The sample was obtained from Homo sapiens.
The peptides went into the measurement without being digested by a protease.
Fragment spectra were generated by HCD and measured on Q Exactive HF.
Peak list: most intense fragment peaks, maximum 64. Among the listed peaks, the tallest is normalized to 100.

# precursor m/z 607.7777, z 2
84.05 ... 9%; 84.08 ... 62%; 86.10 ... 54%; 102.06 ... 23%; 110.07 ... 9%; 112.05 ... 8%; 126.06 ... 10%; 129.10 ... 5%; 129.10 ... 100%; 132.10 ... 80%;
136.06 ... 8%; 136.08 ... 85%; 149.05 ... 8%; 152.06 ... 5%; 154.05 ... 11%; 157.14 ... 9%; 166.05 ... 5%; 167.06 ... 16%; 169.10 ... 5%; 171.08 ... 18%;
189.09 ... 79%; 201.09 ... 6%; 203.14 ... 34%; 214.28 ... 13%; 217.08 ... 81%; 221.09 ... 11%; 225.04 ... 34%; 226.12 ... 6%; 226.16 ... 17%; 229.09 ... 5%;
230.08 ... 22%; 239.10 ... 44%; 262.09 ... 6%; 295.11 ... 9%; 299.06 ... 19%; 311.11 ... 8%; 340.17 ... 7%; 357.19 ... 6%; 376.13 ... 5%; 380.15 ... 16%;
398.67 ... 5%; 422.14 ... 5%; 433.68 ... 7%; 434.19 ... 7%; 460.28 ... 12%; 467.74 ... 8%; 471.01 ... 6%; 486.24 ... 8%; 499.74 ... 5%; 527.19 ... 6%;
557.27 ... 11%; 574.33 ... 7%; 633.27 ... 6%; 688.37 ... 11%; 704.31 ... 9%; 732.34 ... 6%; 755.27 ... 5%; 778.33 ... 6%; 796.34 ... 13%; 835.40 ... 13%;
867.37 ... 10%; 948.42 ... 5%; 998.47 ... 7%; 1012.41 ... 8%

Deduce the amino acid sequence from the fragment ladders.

In neutral form, the 2+ precursor at m/z 607.7777 has a mass of 1213.541 Da.

Here is the y series, read from the C-terminus and starting from water plus a proton (19.018):
y1 132.10: +113.08 = L/I
y2 203.14: +71.04 = A
y4 460.28: +257.14 = a gap, perhaps E + K, or R + T
y5 574.33: +114.05 = N
y6 688.37: +114.04 = N
y7 835.40: +147.03 = M(+15.99)
y8 998.47: +163.07 = Y
Gap from the last y ion to MH+: 216.08 = a gap, perhaps C + L/I, or D + T, or E + S

b ions read from the N-terminal end; the starting point is a proton (1.007):
b2 217.08: +216.07 = a gap, perhaps D + T, or E + S
b3 380.15: +163.07 = Y
b4 527.19: +147.04 = M(+15.99)
b6 755.27: +228.08 = a gap, perhaps M + P, or N + N
b8 1012.41: +257.14 = a gap, perhaps E + K, or R + T
Delta (MH+ - H2O - last b): 184.13 = a gap, perhaps A + L/I

What the steps support is [216.07 Da]YM[+15.9949]NN[257.14 Da]AL; they leave the rest open. I and L are not distinguished.

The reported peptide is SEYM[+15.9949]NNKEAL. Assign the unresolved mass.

216.07 = SE (calculated 216.075)
257.14 = KE (calculated 257.138)
Total: 1213.529 Da calculated, 1213.541 Da from the precursor.

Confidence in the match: very high, 99%
Fragment matches:
136.08 → imm. Y
217.08 → b2
132.10 → y1
189.09 → a2
84.08 → imm. K-NH3
86.10 → imm. L/I
203.14 → y2
102.06 → imm. E
380.15 → b3
835.40 → y7
460.28 → y4
688.37 → y6
84.05 → imm. E-H2O
467.74 → y8-CH4SO++
1012.41 → b8
486.24 → NNKE internal
311.11 → YM[+15.9949] internal
998.47 → y8
574.33 → y5
433.68 → b7-NH3++
262.09 → M[+15.9949]N internal
527.19 → b4
201.09 → EA internal
357.19 → NNK internal
948.42 → b8-CH4SO
499.74 → y8++
229.09 → NN internal
755.27 → b6
376.13 → M[+15.9949]NN internal